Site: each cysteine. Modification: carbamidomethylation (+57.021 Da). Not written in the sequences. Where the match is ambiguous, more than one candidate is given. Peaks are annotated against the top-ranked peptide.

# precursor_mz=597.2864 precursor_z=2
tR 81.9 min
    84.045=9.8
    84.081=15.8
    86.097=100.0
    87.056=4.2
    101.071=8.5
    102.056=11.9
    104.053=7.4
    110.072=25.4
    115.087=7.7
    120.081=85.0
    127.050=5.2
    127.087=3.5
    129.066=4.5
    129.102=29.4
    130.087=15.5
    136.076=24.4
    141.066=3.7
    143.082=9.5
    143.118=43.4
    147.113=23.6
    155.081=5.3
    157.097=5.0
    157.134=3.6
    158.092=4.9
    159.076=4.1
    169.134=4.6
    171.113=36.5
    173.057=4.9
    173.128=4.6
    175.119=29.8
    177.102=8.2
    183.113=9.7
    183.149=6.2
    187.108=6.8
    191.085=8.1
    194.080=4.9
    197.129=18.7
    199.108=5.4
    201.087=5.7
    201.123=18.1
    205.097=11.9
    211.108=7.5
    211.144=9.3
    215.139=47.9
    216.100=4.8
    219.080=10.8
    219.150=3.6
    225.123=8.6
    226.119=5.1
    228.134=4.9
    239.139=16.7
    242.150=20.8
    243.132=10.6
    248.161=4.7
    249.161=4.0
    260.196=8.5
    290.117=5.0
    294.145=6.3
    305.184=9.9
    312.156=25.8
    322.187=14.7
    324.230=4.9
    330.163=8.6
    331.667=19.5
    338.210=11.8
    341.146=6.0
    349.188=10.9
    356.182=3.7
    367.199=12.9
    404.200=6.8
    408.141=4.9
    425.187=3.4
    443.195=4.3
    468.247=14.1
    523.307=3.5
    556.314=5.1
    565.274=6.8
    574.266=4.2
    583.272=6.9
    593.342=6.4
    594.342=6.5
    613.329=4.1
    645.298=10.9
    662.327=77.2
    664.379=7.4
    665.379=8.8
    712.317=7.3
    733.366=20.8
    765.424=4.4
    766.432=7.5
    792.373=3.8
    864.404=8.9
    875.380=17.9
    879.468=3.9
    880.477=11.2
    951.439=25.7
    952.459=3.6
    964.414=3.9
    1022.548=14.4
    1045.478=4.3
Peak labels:
immonium E-H2O	84.05
immonium L/I	86.10
a1	102.06
immonium M	104.05
immonium F	120.08
PG-CO internal	127.09
PG internal	155.08
y1-NH3	158.09
LS-CO internal	173.13
y1	175.12
LS-H2O internal	183.11
SM-CO internal	191.09
LS internal	201.12
a2	215.14
SM internal	219.08
b2-H2O	225.12
APG internal	226.12
b2	243.13
SMA internal	290.12
b3-H2O	312.16
y2	322.19
b3	330.16
y6++	331.67
PGGE internal	341.15
b4-H2O	443.20
y5	565.27
y6-NH3	645.30
y6	662.33
y7	733.37
y8	864.40
y9	951.44
Peptide matches:
1) ELSMAPGGEFR (0.99)
Precursor error: +3.0 ppm | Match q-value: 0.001 | From protein: TraB domain-containing protein (CELE_F38A5.2, H2KZA2) | Residues: 245-255 | Order not shown by the fragments: E1-L2, G7-E9

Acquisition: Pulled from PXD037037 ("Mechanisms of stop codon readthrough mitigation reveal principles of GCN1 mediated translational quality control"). Species listed for the study: Caenorhabditis elegans and Homo sapiens. The digestion used trypsin. Acquisition details: instrument Q Exactive HF, fragmentation HCD.